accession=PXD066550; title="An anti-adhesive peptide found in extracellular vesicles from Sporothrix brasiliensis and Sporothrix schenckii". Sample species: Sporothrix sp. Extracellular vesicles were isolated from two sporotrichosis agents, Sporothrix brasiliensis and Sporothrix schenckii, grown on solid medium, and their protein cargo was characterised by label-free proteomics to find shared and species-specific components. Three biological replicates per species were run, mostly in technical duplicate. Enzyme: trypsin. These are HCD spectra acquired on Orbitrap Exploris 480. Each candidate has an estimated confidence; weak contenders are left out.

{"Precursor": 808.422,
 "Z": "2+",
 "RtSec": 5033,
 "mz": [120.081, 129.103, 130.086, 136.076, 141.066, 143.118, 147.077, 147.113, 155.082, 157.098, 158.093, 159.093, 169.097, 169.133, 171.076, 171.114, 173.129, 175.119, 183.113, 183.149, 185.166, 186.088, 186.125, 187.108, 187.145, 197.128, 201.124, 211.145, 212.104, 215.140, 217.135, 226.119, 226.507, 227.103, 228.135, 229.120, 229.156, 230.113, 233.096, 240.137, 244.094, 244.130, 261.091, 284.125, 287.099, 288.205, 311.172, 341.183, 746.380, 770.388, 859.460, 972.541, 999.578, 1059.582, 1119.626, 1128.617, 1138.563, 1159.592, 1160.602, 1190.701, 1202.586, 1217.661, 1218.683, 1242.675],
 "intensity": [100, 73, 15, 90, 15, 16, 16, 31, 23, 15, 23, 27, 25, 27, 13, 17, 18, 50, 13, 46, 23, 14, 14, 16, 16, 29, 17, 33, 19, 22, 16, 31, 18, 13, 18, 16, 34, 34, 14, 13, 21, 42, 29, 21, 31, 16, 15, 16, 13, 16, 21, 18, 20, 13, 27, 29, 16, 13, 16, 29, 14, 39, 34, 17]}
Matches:
#1 MELNEEEQILVIR (prob. 0.90)
Formula: C69H118N18O24S | Share of listed intensity explained: 12% | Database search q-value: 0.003 | Protein: Transcriptional regulator (SNF2, A0ABP0BKN8) | Position in protein: 772-784 | Neutral mass: 1614.829 Da | Order not shown by the fragments: M1-E2, E6-V11
Ions assigned: y1 at 175.119; y9 at 1128.617; b2 at 261.091; y1-NH3 at 158.093; y8 at 999.578; y10 at 1242.675; y2 at 288.205; a2 at 233.096